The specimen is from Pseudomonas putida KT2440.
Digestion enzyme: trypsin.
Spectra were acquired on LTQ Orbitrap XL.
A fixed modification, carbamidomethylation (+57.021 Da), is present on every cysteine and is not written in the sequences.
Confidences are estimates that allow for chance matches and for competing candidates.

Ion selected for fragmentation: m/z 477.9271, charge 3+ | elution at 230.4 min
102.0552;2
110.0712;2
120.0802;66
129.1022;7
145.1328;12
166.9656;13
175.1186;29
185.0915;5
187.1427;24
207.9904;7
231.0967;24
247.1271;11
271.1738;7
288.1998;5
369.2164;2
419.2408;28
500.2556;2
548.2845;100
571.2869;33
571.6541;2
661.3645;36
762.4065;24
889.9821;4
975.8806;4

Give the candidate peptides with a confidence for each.
SPLAMAVTLEMLR
Certainty: high

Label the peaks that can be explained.
102.0552	imm. E
175.1186	y1
185.0915	b2
271.1738	y2-NH3
288.1998	y2
369.2164	b4
419.2408	y3
500.2556	b5
548.2845	y4
571.2869	b6
661.3645	y5
762.4065	y6

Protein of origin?
3-hydroxyisobutyryl-CoA hydrolase (PP_3491, Q88H70), residues 281 to 293.